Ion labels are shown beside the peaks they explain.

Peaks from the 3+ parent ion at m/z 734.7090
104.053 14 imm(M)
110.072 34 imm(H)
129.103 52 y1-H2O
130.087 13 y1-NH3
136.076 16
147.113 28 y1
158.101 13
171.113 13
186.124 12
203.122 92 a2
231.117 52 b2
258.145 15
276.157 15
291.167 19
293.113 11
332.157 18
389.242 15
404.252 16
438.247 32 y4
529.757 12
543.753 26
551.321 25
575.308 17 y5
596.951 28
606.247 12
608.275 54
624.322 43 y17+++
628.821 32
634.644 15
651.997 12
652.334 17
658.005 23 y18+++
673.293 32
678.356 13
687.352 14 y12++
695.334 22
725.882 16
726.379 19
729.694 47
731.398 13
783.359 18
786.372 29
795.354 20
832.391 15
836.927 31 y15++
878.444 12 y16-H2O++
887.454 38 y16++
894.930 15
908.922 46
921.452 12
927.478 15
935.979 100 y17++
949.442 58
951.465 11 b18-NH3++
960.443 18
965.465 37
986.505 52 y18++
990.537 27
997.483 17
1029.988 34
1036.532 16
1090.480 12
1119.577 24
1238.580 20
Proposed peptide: MVTPTGEIIDVERADHPGHK
How sure: 0.90
PTMs: none | Molecular formula: C94H152N28O31S | Calculated monoisotopic mass: 2201.0899 Da | Share of listed intensity explained: 40% | Bond coverage: 8 of 19 | Protein's organism: Nitratidesulfovibrio vulgaris | Order not shown by the fragments: M1-V2, G6-I8, I9-D15, P17-H19
Probably co-isolated: TREGNDLYHEMKDAGVLEK (3+), giving 276.157: y2 | 389.242: y3 | 673.293: b6 | 731.398: y7 | 949.442: b8 | 990.537: y9 | 1119.577: y10

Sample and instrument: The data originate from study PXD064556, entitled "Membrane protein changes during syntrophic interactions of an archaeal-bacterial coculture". The study covers Nitratidesulfovibrio vulgaris str. Hildenborough and Methanococcus maripaludis S2. Experimental condition: material: whole cells; medium: CCMA medium, anaerobic, 37 °C; time: stationary phase. Cleaved with trypsin. Spectra were recorded on Orbitrap Exploris 480 using HCD fragmentation.